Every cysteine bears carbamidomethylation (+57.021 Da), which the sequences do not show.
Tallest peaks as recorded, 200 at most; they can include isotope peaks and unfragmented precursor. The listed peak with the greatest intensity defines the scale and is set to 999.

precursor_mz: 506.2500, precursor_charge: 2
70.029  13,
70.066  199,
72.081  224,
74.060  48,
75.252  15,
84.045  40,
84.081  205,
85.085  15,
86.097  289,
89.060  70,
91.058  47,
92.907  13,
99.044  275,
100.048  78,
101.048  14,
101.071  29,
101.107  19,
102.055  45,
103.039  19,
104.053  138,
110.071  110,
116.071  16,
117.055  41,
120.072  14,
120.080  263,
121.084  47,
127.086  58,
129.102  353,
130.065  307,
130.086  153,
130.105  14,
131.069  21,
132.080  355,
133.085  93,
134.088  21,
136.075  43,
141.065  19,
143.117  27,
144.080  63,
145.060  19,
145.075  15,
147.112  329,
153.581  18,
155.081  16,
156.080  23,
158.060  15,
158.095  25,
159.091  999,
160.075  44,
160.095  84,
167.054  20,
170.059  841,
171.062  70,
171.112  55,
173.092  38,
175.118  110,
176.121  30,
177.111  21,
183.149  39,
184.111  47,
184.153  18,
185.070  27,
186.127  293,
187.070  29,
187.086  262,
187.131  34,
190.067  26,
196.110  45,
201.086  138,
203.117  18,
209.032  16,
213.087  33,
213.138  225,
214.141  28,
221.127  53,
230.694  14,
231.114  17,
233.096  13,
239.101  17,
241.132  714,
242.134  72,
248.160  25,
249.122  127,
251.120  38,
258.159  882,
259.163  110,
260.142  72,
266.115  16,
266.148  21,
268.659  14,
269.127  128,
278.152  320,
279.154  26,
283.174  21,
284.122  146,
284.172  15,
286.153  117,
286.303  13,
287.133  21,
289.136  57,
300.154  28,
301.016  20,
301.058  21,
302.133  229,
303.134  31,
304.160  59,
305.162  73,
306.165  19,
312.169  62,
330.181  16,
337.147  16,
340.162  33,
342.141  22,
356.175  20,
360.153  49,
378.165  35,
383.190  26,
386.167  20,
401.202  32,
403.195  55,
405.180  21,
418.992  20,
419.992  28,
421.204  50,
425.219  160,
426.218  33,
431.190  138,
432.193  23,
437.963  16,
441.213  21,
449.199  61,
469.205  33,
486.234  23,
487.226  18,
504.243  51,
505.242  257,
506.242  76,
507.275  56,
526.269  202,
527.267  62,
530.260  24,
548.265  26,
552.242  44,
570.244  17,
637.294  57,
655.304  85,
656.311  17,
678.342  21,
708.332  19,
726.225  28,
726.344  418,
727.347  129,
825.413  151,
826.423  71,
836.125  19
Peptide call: WVAETFMK (confidence 0.99)
Mods: none
Molecular formula: C48H70N10O12S
Monoisotopic mass: 1010.4895 Da
Intensity explained: 45%
Cleavages seen: 7 of 7
Organism: Nitrospira moscoviensis
Order not shown by the fragments: none
Peaks accounted for: 147.112 y1+; 278.152 y2+; 425.219 y3+; 526.269 y4+; 655.304 y5+; 726.344 y6+; 825.413 y7+; 286.153 b2+; 486.234 b4+; 129.102 y1-H2O+; 130.086 y1-NH3+; 260.142 y2-H2O+; 637.294 y5-H2O+; 708.332 y6-H2O+; 258.159 a2+; 284.122 internal AET-H2O; 300.154 internal VAE; 302.133 internal AET; 360.153 internal ETF-H2O; 378.165 internal ETF; 401.202 internal VAET; 449.199 internal AETF; 72.081 Imm-V; 74.060 Imm-T; 84.045 Imm-E-H2O; 84.081 Imm-K-NH3; 101.107 Imm-K; 102.055 Imm-E; 104.053 Imm-M; 120.080 Imm-F; 159.091 Imm-W; 85.085 Imm-K-NH3 isotope; 121.084 Imm-F isotope; 130.105 y1-H2O+ isotope; 160.095 Imm-W isotope; 259.163 a2+ isotope; 279.154 y2+ isotope; 303.134 internal AET isotope; 656.311 y5+ isotope; 727.347 y6+ isotope; 826.423 y7+ isotope

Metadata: Sample source (organism): Nitrospira moscoviensis. Sample conditions: run type: fraction series; strain: M-1; genome: NZ_CP011801.1; material: cells; medium: NOB mineral salts medium with nitrite; setting: membrane bioreactor, steady state; extract: soluble protein fraction, high pH reversed-phase fractionated; fraction: high pH fraction 6. Digestion of the proteins employed trypsin. The measurements were made on Q Exactive.